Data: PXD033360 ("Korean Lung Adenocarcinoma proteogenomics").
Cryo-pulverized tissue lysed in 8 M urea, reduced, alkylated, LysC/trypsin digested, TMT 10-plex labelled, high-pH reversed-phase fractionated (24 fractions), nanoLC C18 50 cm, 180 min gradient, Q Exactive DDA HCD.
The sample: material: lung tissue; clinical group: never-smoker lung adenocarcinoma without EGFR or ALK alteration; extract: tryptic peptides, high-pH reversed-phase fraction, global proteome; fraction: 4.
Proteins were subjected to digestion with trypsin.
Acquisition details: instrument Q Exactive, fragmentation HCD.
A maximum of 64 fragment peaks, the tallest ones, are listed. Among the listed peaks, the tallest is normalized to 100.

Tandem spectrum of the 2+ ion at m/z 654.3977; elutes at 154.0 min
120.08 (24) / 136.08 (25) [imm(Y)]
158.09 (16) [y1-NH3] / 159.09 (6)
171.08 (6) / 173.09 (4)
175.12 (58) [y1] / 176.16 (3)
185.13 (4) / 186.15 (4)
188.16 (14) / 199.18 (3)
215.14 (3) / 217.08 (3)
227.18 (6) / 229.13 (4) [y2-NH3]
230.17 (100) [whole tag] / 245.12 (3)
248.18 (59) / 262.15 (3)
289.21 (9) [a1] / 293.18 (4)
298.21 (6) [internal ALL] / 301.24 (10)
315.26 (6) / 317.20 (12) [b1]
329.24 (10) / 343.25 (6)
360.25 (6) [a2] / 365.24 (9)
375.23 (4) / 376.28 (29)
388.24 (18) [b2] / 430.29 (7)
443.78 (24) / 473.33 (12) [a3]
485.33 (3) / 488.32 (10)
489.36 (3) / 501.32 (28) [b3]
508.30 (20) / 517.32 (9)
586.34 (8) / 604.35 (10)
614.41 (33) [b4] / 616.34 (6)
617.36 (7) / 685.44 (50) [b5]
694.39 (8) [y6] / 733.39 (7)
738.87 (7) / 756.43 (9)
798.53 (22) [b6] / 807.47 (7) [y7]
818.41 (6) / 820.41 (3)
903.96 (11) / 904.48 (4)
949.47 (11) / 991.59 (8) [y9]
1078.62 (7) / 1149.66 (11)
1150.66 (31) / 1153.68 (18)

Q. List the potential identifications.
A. [TMT6plex]-SALLALYTAR (prob. 0.99)